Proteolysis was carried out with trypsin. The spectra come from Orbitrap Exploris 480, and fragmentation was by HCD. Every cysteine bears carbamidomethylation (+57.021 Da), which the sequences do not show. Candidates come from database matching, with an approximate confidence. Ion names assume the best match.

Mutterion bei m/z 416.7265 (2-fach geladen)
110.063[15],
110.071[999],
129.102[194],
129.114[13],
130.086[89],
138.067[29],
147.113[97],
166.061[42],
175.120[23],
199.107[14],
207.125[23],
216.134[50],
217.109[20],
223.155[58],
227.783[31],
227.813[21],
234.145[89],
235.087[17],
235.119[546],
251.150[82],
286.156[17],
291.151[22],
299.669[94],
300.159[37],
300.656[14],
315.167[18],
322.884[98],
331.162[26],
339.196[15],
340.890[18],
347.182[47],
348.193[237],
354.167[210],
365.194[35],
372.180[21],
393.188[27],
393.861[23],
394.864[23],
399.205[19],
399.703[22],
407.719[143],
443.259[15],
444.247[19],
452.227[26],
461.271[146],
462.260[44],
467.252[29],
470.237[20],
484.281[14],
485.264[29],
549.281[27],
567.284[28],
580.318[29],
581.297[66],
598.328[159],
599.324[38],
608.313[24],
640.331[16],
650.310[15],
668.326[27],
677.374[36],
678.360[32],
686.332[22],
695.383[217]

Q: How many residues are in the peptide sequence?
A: It contains 7 residues.

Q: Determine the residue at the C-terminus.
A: Lysine [K].

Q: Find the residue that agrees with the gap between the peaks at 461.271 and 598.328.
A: It works out to 137.057, which fits histidine (H) (residue mass 137.059).

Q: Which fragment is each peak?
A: 147.113 y1 +K, 234.145 y2 +S, 348.193 y3 +N, 461.271 y4 +L, 598.328 y5 +H, 299.669 y5++, 695.383 y6 +P, 235.119 b2 +HP, 372.180 b3 +H, 485.264 b4 +L, 300.159 b5++ +N, 686.332 b6 +S, 129.102 y1-H2O, 130.086 y1-NH3, 216.134 y2-H2O, 331.162 y3-NH3, 443.259 y4-H2O, 444.247 y4-NH3, 580.318 y5-H2O, 677.374 y6-H2O, 678.360 y6-NH3, 339.196 y6-H2O++, 217.109 b2-H2O, 354.167 b3-H2O, 467.252 b4-H2O, 581.297 b5-H2O, 291.151 b5-H2O++, 668.326 b6-H2O, 207.125 a2, 407.719 prec-H2O++, 223.155 int. HL-CO, 251.150 int. HL, 315.167 int. LNS, 365.194 int. HLN, 452.227 int. HLNS, 549.281 int. PHLNS, 110.071 H immonium

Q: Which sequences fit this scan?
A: HPHLNSK [99%]

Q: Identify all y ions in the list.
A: y1, y2, y3, y4, y5 and y6.